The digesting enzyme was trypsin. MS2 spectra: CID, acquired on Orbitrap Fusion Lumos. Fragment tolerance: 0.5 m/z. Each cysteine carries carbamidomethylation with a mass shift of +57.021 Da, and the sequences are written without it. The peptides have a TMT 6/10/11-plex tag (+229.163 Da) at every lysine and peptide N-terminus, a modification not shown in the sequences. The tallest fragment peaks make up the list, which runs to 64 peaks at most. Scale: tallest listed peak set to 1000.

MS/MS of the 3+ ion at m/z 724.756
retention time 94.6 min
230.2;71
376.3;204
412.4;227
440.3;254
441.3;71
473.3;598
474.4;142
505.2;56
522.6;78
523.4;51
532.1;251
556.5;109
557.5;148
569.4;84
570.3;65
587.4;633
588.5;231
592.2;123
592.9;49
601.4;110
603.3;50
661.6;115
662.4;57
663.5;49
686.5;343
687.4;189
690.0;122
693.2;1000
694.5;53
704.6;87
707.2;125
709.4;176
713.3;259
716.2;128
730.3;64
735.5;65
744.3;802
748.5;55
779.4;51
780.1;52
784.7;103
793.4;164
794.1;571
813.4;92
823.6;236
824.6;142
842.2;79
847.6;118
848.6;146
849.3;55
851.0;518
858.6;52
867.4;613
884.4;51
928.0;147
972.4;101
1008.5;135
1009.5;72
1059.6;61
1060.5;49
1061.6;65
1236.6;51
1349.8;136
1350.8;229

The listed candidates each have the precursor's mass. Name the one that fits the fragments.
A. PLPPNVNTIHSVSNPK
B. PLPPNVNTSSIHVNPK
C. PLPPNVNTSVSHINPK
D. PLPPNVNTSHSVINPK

Candidate B. A count of matched b and y ions gives 10 for A, 16 for B, 10 for C and 11 for D.

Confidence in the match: 0.99
Ion assignments: y1 376.3, y2 473.3, y3 587.4, y4 686.5, y5 823.6, y11++ 713.3, y14++ 867.4, b2 440.3, b5 748.5, b6 847.6, b8++ 532.1, b10 1236.6, b11 1349.8, b12++ 744.3, b13++ 793.4, y3-H2O 569.4, b13-H2O++ 784.7, y5++ or a2 412.4, b2 iso1 441.3, y2 iso1 474.4, y3 iso1 588.5, y4 iso1 687.4, y5 iso1 824.6